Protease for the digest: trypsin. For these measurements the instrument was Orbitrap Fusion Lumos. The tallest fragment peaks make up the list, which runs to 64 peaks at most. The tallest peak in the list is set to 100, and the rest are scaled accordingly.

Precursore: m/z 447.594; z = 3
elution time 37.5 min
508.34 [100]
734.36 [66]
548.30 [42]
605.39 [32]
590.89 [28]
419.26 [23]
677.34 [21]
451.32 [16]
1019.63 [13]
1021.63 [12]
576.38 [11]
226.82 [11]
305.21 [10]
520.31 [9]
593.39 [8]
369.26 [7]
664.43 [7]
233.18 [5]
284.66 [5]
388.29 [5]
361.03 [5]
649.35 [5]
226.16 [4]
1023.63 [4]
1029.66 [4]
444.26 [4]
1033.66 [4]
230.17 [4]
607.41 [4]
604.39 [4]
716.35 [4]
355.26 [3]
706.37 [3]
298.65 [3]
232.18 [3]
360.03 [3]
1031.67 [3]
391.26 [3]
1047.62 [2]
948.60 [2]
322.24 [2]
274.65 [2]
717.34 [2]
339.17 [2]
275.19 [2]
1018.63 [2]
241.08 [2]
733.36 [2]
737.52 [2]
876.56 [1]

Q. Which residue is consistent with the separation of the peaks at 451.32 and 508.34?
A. Gap: 57.02 | Match: glycine (G) | Residue mass: 57.02

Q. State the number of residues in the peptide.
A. The peptide is 7 residues long.

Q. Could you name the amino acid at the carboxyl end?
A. Lysine [K].

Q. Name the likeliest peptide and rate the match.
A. (+304.21)-NEEGVGK(+304.21)
Confidence: almost certain, 99%

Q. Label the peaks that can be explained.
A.
m/z 226.16: y_1++
m/z 305.21: cleaved tag
m/z 391.26: a_1
m/z 419.26: b_1
m/z 451.32: y_1
m/z 508.34: y_2
m/z 520.31: a_2
m/z 548.30: b_2
m/z 607.41: y_3
m/z 649.35: a_3
m/z 664.43: y_4
m/z 677.34: b_3
m/z 706.37: a_4
m/z 716.35: b_4-H2O
m/z 717.34: b_4-NH3
m/z 734.36: b_4

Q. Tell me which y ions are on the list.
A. y1, y2, y3 and y4.

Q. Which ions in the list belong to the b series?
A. b1, b2, b3 and b4.